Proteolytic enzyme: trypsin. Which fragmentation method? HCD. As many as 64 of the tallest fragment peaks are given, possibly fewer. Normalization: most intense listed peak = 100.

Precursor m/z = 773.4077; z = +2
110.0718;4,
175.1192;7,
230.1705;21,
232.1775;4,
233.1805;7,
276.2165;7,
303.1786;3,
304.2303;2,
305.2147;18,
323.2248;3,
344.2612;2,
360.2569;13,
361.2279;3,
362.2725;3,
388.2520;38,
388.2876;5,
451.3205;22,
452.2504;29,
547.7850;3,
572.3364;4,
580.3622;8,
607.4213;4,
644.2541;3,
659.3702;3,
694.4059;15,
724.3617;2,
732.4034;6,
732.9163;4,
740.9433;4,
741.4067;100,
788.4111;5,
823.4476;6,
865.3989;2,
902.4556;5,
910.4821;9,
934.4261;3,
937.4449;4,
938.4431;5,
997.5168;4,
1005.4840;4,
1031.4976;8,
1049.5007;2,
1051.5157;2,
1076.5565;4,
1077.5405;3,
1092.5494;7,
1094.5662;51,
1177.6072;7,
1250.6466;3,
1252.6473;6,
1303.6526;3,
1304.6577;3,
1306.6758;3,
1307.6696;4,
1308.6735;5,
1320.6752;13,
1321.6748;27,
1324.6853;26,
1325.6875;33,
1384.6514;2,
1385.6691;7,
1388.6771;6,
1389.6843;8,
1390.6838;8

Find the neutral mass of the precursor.
Mass (neutral) 1544.801 Da, computed as (m/z − 1.00728) × 2.

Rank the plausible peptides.
1. [TMTpro]-M[Oxidation]PSSENEK[TMTpro] - very strong

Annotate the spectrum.
305.2147: intact tag
451.3205: y1
452.2504: b1
547.7850: y7 2+
572.3364: b3-CH4SO
580.3622: y2
644.2541: PSSENE internal
659.3702: b4-CH4SO
694.4059: y3
741.4067: p-CH4SO 2+
788.4111: b5-CH4SO
823.4476: y4
902.4556: b6-CH4SO
910.4821: y5
997.5168: y6
1031.4976: b7-CH4SO
1076.5565: y7-H2O
1077.5405: y7-NH3
1094.5662: y7